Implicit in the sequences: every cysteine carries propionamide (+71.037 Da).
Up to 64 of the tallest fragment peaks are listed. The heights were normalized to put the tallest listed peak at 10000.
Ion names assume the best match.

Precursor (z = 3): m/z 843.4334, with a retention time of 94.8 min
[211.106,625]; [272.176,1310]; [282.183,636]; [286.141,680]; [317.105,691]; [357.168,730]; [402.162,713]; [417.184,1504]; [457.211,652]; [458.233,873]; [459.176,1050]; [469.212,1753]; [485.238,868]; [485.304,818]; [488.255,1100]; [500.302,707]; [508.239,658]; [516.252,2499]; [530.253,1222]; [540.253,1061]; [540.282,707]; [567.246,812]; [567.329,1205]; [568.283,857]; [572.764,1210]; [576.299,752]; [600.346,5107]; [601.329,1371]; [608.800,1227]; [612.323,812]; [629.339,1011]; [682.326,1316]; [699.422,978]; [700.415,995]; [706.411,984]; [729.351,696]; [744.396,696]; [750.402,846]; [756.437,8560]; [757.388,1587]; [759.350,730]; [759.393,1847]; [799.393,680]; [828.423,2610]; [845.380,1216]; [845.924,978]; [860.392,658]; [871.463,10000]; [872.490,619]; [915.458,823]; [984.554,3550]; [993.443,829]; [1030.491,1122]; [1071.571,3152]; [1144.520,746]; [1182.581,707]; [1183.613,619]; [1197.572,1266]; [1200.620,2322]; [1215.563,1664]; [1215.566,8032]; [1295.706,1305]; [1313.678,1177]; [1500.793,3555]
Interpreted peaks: 272.176 y_2+, 600.346 y_5+, 699.422 y_6+, 756.437 y_7+, 871.463 y_8+, 984.554 y_9+, 1071.571 y_10+, 1200.620 y_11+, 417.184 b_3+, 516.252 b_4+, 629.339 b_5+, 757.388 b_6+, 828.423 b_7+, 915.458 b_8+, 1030.491 b_9+, 1144.520 b_10+, 1215.566 b_11+, 1183.613 y_11-NH3+, 1295.706 y_12-H2O+, 1197.572 b_11-H2O+, 488.255 a_4+, 286.141 int. LDG, 402.162 int. QASD
What it could be:
  CLEVLQASDNAIESLDGVTNLPR | very high
Modifications: only the fixed ones | Theoretical neutral mass: 2527.2588 Da | Matched intensity: 59% | Bonds covered: 17 of 22 | Protein match: Geranylgeranyl transferase type-2 subunit alpha (RABGGTA, Q92696) | Location: 487-509 | Taxon: Homo sapiens | Measured neutral mass: 2527.278 Da | Order not shown by the fragments: C1-E3, T19-L21, P22-R23

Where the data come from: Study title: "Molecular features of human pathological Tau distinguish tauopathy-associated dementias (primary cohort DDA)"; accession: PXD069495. Organism of origin: Homo sapiens. Sample conditions: material: cerebral cortex; clinical group: chronic traumatic encephalopathy; extract: sarkosyl-insoluble fraction. Digested with trypsin. The data come from timsTOF Pro.